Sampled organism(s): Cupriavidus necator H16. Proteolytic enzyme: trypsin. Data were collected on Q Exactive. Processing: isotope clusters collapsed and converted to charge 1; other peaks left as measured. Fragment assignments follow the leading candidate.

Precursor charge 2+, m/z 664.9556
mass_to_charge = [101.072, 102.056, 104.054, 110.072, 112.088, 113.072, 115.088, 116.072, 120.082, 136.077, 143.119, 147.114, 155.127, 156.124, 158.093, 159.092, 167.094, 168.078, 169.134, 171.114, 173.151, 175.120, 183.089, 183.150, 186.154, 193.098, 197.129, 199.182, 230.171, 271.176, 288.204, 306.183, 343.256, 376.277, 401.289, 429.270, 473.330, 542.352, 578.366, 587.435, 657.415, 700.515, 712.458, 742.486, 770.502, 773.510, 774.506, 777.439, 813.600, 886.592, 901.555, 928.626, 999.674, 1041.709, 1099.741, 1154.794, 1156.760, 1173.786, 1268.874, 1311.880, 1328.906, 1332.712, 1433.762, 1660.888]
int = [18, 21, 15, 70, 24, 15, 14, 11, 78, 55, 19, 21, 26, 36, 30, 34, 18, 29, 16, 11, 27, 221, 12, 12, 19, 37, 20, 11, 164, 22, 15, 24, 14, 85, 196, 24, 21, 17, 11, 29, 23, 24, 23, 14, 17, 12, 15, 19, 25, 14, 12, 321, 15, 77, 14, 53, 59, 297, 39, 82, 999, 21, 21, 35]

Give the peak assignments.
1328.906,precursor
928.626,b4
175.120,y1
401.289,y3
230.171,whole tag
1041.709,b5
1154.794,b6
158.093,y1-17
587.435,b1
813.600,b3
700.515,b2
112.088,imm. R-17
271.176,y2-17
288.204,y2
742.486,y6

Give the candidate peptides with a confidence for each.
[TMT6plex]-K[TMT6plex]LLDILR
Est. probability: 90%
Alternatives: [TMT6plex]-K[TMT6plex]LLDLLR, probability 5%
The sequence fits with Ile and with Leu.

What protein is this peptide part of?
Beta sliding clamp (dnaN, Q0KFR7), residues 75 to 81; it is shared, with other genes numbering 1.

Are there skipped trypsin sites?
Yes; the enzyme missed 1, after K1.

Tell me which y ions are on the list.
y1, y2, y3 and y6.